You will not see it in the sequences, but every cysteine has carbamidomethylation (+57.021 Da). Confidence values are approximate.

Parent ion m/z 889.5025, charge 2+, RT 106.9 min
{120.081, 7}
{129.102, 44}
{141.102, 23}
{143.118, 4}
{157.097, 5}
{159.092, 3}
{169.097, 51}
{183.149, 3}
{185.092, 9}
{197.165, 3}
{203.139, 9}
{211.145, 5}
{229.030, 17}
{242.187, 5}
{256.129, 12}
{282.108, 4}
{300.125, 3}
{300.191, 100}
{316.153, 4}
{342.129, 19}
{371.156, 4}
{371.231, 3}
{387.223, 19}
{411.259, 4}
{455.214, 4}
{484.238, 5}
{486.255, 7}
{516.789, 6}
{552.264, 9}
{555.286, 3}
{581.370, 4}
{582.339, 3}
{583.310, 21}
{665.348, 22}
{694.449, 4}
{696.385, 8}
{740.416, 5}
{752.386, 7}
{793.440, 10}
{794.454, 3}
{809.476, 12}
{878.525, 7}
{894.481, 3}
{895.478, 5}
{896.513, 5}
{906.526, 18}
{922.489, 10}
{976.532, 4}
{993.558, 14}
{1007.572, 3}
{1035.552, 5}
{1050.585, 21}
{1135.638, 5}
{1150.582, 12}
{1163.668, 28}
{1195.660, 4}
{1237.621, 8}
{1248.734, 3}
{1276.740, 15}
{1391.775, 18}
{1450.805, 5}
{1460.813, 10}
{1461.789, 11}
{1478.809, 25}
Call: KLPEDPLLSGLLDSPAL
Estimated confidence: 99%
Modified residues: none; Calculated mass: 1776.9873 Da; Share of listed intensity explained: 72%; Cleavages seen: 11 of 16; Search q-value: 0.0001; Order taken from the database: K1-L2, P3-D5, P6-L7, A16-L17
Identified fragments: 141.102: int(PA-CO) | 157.097: int(SP-CO) | 169.097: int(PA) | 183.149: int(LP-CO) | 185.092: int(SP) | 203.139: y(2) | 211.145: int(LP) | 242.187: b(2) | 256.129: int(SPA) | 300.191: y(3) | 342.129: int(PED) | 371.156: int(DSPA) | 371.231: int(LLSG) | 387.223: y(4) | 411.259: int(PLLS) | 455.214: int(LPED) | 484.238: y(5)-H2O | 516.789: b(10)-H2O²⁺ | 552.264: int(PEDPL) | 582.339: b(11)²⁺ | 583.310: b(5) | 665.348: int(PEDPLL) | 696.385: b(13)²⁺ | 793.440: b(7) | 906.526: b(8) | 976.532: b(9)-NH3 | 993.558: b(9) | 1050.585: b(10) | 1163.668: b(11) | 1276.740: b(12) | 1391.775: b(13) | 1450.805: a(14) | 1460.813: b(14)-H2O | 1461.789: b(14)-NH3 | 1478.809: b(14)

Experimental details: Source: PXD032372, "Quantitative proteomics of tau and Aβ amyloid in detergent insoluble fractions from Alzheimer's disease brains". Species: Homo sapiens. Experimental condition: material: frontal cortex; clinical group: Alzheimer's disease. The digestion used Lys-N. Fragment spectra were generated by HCD and measured on Orbitrap Eclipse.